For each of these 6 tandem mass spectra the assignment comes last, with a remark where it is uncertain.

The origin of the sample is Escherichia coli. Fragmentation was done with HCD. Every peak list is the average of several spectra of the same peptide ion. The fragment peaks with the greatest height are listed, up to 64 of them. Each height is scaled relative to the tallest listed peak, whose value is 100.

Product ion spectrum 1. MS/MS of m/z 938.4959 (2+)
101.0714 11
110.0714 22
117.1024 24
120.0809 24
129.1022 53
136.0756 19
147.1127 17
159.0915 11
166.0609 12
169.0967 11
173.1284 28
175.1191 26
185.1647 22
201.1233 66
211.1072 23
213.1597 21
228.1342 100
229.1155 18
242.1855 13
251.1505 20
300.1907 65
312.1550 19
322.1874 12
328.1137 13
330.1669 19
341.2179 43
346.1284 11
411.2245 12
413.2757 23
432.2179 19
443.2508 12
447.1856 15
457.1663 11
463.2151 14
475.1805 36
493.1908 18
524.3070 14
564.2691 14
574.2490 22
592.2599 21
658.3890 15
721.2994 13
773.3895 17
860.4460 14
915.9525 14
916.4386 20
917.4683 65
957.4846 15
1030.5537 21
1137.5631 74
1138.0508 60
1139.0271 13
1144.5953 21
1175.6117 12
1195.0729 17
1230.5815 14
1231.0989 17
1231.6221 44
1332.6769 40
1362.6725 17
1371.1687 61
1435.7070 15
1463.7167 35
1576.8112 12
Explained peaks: 101.0714: imm Q, 173.1284: a2, 175.1191: y1, 201.1233: b2, 300.1907: b3, 413.2757: b4, 432.2179: y3, 658.3890: y5, 860.4460: y7, 917.4683: y8, 1030.5537: y9, 1144.5953: y10, 1231.6221: y11, 1332.6769: y12, 1463.7167: y13, 1576.8112: y14
Leading candidate: TVVIMTSNLGSDLIQER, probability 99%
Elemental formula: C79H138N22O28S | Order not shown by the fragments: T1-V2, S11-D12, Q15-E16

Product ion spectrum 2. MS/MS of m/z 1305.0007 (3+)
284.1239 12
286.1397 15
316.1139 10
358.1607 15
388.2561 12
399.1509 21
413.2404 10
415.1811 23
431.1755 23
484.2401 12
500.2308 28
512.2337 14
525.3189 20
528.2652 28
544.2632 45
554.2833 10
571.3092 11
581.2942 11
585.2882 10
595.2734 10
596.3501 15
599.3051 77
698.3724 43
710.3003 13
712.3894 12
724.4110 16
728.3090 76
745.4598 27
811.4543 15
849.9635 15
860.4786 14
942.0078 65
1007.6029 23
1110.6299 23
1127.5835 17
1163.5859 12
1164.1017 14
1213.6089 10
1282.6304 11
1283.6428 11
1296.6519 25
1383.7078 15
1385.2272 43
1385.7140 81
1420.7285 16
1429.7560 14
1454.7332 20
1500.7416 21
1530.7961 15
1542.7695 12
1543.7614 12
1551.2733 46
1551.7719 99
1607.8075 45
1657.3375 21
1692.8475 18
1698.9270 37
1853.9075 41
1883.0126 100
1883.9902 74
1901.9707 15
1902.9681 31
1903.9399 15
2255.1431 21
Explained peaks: 284.1239: internal-APN[Deamidated], 286.1397: b3, 316.1139: internal-ADE, 358.1607: internal-DEL, 388.2561: y4, 413.2404: internal-ELAV, 415.1811: b4, 525.3189: y5, 528.2652: b5, 571.3092: a6, 581.2942: b6-H2O, 596.3501: y6, 599.3051: b6, 698.3724: b7, 724.4110: y7, 811.4543: b8, 1007.6029: y10, 1163.5859: y22++, 1164.1017: y22++ iso1, 1383.7078: y13, 1385.7140: y26++, 1454.7332: y14, 1542.7695: y29-H2O++, 1551.7719: y29++, 1853.9075: b18-NH3, 2255.1431: y21
Leading candidate: VADELAVITC[Carbamidomethyl]APFVTAPN[Deamidated]KFEALATC[Carbamidomethyl]DALVQAHGALK, probability 99%
Elemental formula: C174H278N44O54S2 | Order not shown by the fragments: V1-D3, T9-A11, P12-T15, P17-L23, T25-D27, A28-V30, G34-K37

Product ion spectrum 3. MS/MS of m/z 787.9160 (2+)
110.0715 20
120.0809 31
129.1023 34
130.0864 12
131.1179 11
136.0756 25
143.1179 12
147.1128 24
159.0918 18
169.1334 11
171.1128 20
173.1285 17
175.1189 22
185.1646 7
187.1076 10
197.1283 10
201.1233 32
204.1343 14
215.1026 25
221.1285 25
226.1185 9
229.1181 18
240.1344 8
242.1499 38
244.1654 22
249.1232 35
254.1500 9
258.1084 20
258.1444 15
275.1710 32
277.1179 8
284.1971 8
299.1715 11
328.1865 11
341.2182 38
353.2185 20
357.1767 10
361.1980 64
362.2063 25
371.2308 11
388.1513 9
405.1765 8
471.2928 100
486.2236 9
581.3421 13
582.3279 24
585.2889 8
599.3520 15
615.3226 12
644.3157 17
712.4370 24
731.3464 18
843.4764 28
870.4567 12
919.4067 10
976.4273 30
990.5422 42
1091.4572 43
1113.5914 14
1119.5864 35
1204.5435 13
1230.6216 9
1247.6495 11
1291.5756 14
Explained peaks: 120.0809: imm F, 129.1023: y1-H2O, 130.0864: y1-NH3, 147.1128: y1, 187.1076: a2, 201.1233: y2-NH3, 215.1026: b2, 254.1500: internal-PVG, 258.1444: y3-NH3, 275.1710: y3, 328.1865: b3, 357.1767: internal-DIQ, 405.1765: internal-QEF, 471.2928: y5, 486.2236: internal-DIQE, 582.3279: y6-NH3, 585.2889: b5, 599.3520: y6, 615.3226: y11-H2O++, 712.4370: y7, 843.4764: y8, 990.5422: y9, 1119.5864: y10, 1230.6216: y11-NH3, 1247.6495: y11
Leading candidate: VDIQEFMIQPVGAK, probability 99%
Elemental formula: C71H115N17O21S | Order not shown by the fragments: V1-D2, P10-V11, G12-A13

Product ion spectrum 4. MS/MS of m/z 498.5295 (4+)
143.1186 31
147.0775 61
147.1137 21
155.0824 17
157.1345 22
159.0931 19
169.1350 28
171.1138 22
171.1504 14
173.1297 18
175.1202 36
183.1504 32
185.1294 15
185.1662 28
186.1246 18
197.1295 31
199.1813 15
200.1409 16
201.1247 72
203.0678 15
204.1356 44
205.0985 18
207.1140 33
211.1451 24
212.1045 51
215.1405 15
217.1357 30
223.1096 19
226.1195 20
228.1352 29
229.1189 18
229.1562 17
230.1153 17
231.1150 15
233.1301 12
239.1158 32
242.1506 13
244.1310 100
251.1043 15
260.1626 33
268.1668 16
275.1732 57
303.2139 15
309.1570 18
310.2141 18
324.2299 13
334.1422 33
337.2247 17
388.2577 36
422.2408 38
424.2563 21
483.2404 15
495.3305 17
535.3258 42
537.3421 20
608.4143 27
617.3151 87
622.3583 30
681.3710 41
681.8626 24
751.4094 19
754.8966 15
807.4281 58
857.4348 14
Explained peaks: 147.1137: y1, 186.1246: y2-H2O, 204.1356: y2, 211.1451: b2-NH3, 242.1506: internal-IAG, 268.1668: y5++, 275.1732: y3, 310.2141: internal-PVI, 388.2577: y4, 495.3305: b5, 535.3258: y5, 537.3421: internal-PVIVQ, 608.4143: b6, 622.3583: y6
Leading candidate: VKAPVIVQFSN[Deamidated]GGASFIAGK, probability 90%
Elemental formula: C92H147N23O26 | Order not shown by the fragments: V1-V5, V7-A14

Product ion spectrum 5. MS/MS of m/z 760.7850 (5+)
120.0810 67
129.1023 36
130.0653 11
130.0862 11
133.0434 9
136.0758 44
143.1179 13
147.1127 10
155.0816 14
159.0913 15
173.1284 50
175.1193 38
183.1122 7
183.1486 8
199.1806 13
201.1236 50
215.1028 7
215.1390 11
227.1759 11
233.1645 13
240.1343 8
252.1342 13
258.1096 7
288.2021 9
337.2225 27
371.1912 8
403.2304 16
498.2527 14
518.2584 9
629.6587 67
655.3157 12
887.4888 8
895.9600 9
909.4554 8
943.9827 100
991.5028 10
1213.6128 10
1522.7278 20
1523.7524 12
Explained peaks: 120.0810: imm F, 133.0434: imm C(cam), 155.0816: internal-PG, 173.1284: a2, 175.1193: y1, 183.1122: b2-H2O, 201.1236: b2, 215.1028: internal-VD, 215.1390: internal-LT, 252.1342: internal-PPG, 371.1912: internal-VDGV, 403.2304: y3, 518.2584: y4, 629.6587: y17+++, 655.3157: y5, 943.9827: y17++, 1213.6128: b12
Leading candidate: VTTFGESHGLALGC[Carbamidomethyl]IVDGVPPGIPLTEADLQHDLDR, probability 60%

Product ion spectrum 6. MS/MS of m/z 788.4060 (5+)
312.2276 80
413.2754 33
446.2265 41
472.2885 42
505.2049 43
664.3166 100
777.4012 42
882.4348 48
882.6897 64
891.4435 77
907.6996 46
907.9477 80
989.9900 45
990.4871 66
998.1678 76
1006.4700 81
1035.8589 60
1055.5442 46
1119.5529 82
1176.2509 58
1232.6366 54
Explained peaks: 312.2276: b3, 413.2754: b4, 446.2265: y7++, 664.3166: y5, 777.4012: y6, 891.4435: y7, 989.9900: y17-NH3++, 990.4871: y17-NH3++ iso1, 1006.4700: y8, 1119.5529: y9, 1232.6366: y10
Leading candidate: VLVTGGSGYIGSHTC[Carbamidomethyl]VQLLQNGHDVIILDNLC[Carbamidomethyl]NSKR, probability 60%